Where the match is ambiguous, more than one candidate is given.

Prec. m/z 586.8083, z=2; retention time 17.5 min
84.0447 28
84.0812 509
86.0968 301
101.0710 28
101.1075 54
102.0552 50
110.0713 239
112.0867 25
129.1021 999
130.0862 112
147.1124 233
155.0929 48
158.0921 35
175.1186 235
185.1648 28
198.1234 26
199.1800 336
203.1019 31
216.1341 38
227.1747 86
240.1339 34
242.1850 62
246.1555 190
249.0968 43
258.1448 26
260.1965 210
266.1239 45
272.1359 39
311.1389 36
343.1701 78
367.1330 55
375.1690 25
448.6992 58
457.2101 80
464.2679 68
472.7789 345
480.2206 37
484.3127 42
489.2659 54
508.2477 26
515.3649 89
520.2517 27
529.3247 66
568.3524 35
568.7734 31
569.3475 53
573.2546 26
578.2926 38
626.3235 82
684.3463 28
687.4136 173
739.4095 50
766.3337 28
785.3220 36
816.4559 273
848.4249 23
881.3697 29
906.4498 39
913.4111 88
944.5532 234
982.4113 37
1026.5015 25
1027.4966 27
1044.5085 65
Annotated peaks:
| m/z | ion |
|---|---|
| 147.11 | y1 +K |
| 260.20 | y2 +L |
| 489.27 | y4 +ND |
| 626.32 | y5 +H |
| 739.41 | y6 +L |
| 1044.51 | y8 +SW[Dioxidation] |
| 216.13 | b2 +KS |
| 684.35 | b5 +W[Dioxidation]LH |
| 913.41 | b7 +ND |
| 457.21 | b7++ |
| 1026.50 | b8 +L |
| 129.10 | y1-H2O |
| 130.09 | y1-NH3 |
| 242.19 | y2-H2O |
| 198.12 | b2-H2O |
| 448.70 | b7-NH3++ |
| 101.11 | a1 |
| 578.29 | parent-NH3++ |
| 367.13 | internal-HND |
| 480.22 | internal-LHND |
| 84.08 | imm. K-NH3 |
| 86.10 | imm. L/I |
| 110.07 | imm. H |
| 1027.50 | b8 iso1 |
Likeliest peptide: KSW[Dioxidation]LHNDLK
Assignment confidence: 90%
Could also be: none found
Molecular formula: C52H81N15O16; Precursor mass error: +3.0 ppm; Bonds covered: 7 of 8; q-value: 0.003; Source protein: NADH-ubiquinone oxidoreductase 75 kDa subunit, mitochondrial (Ndufs1, Q66HF1); Protein positions: 420-428

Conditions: organism=Rattus norvegicus. The sample: material: cardiac mitochondria; treatment: ex vivo ischemia-reperfusion; medium: hyperglycemic Krebs-Henseleit buffer. enzyme=trypsin. Acquired on Q Exactive HF.